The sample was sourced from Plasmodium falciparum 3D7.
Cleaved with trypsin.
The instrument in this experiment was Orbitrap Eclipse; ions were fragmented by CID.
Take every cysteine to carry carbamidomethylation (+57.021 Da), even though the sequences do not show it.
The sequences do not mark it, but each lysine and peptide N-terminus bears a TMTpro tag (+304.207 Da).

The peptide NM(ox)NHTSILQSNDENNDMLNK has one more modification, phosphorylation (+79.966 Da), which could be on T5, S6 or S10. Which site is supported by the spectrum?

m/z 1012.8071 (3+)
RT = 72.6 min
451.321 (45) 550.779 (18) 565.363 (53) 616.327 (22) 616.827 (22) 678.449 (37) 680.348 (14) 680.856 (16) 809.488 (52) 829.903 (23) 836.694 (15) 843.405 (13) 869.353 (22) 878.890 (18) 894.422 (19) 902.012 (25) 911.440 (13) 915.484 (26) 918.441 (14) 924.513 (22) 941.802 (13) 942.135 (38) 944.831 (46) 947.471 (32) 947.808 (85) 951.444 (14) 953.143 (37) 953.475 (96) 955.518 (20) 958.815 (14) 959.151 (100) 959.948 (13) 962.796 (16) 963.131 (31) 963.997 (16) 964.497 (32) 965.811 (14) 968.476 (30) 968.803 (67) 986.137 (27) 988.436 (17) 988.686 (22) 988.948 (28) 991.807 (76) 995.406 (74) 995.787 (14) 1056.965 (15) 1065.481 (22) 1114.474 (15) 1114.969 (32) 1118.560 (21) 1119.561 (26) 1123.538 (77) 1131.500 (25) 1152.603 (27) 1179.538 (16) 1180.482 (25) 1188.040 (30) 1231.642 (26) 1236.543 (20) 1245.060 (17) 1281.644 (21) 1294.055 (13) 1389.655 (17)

The modification is assigned to S10: NM(ox)NHTSILQS(ph)NDENNDMLNK. A modification at S10 accounts for b8++ at 616.327, b7 at 1118.560 and b8 at 1231.642, whereas one at S6 does not. The ion evidence from b8++ at 616.327, b7 at 1118.560 and b8 at 1231.642 matches a modified S10 and not a modification on T5.

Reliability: 0.98
Fragment annotation: 451.321 y1; 550.779 b7-H2O++; 565.363 y2; 616.327 b8++; 616.827 b8++ 13C; 678.449 y3; 809.488 y4; 918.441 b5; 924.513 y5; 1056.965 b15++; 1065.481 b16-H3PO4++; 1114.474 b16++; 1114.969 b16++ 13C; 1118.560 b7; 1119.561 b7 13C; 1152.603 y7; 1231.642 b8; 1236.543 b18++; 1281.644 y8